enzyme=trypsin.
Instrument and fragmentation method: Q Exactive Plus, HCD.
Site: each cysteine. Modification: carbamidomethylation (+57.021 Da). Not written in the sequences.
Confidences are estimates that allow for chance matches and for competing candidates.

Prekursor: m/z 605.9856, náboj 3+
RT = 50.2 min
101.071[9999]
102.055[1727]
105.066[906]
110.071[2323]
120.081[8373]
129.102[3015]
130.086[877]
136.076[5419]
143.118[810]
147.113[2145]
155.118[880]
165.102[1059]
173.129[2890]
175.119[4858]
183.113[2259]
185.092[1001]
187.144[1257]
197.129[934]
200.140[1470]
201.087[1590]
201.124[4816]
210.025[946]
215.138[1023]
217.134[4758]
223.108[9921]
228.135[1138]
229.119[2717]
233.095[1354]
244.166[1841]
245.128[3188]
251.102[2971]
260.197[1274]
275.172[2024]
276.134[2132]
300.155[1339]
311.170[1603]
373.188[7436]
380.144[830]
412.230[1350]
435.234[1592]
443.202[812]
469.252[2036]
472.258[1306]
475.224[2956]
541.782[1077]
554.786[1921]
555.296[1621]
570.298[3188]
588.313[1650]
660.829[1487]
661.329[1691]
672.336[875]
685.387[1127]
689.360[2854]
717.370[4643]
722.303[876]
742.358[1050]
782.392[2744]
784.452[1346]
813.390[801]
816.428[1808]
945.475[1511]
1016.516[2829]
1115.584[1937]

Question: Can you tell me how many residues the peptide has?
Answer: It has 17 residues.

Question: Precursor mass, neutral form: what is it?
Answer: A neutral mass of 1814.935 Da follows from (m/z − 1.00728) × 3.

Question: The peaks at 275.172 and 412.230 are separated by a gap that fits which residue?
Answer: Delta = 137.058; match: histidine (H) (residue mass 137.059).

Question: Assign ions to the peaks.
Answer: 101.07: Q immonium; 120.08: F immonium; 373.19: int QPF; 201.12: b2; 717.37: y7; 570.30: y6; 129.10: y1-18; 173.13: a2; 1016.52: y10; 110.07: H immonium; 183.11: b2-18; 147.11: y1; 469.25: y5; 275.17: y3; 1115.58: y11; 816.43: y8; 102.06: E immonium; 555.30: b5-18; 311.17: b3-18; 945.48: y9; 412.23: y4; 300.16: int VAE; 472.26: int PFQV; 130.09: y1-17; 672.34: int PFQVAE; 443.20: int FTGH

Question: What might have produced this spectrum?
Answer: LSQPFQVAEVFTGHAGK
Confidence in the match: confident, 99%

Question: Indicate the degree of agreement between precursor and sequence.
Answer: Against the calculated m/z of 605.9845, the error is +1.9 ppm.

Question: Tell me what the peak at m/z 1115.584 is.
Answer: m/z 1115.584 represents y11, namely the last 11 residues (VAEVFTGHAGK), charge 1+.

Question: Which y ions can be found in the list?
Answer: y1, y3, y4, y5, y6, y7, y8, y9, y10 and y11.